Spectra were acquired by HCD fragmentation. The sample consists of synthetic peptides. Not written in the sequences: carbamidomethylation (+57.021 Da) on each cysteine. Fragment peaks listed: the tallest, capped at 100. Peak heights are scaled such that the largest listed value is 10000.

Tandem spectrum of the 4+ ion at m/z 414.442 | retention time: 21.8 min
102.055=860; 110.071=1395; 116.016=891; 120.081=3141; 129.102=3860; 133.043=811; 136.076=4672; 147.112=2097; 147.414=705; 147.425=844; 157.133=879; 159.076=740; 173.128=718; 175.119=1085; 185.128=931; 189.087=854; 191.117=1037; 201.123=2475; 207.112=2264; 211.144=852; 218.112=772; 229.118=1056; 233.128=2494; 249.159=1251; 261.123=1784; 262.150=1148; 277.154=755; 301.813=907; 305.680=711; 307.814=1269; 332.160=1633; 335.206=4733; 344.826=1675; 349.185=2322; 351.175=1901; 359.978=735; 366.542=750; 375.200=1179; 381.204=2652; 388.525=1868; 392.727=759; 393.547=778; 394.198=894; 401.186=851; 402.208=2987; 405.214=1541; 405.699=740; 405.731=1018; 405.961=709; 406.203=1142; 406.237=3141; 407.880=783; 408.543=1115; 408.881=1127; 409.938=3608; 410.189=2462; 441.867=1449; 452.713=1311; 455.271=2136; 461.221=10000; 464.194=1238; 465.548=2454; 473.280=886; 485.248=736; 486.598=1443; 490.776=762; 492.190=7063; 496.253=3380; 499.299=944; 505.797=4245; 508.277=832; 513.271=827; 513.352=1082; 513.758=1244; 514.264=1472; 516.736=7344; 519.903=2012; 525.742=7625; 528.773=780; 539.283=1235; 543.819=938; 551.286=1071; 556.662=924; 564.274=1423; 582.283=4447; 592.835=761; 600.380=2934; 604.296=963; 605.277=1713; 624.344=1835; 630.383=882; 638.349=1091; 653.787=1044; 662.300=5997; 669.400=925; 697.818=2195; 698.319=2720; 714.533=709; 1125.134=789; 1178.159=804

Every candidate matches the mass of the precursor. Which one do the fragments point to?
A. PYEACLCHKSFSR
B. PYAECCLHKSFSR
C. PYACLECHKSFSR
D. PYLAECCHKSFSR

Candidate C.

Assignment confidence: 0.98
Peak identities:
mz,ion
102.055,imm E
110.071,imm H
120.081,imm F
133.043,imm C(cam)
136.076,imm Y
175.119,y1
233.128,a2
261.123,b2
262.150,y2
307.814,y7+++
332.160,b3
381.204,y6++
388.525,y9+++
409.938,precursor-H2O++++
410.189,precursor-NH3++++
441.867,y10+++
461.221,y7++
464.194,a4
465.548,y11+++
492.190,b4
496.253,y4
516.736,y8-H2O++
519.903,y12+++
525.742,y8++
582.283,y9++
605.277,b5
624.344,y5
653.787,y10-NH3++
662.300,y10++
697.818,y11++
698.319,y11++ isotope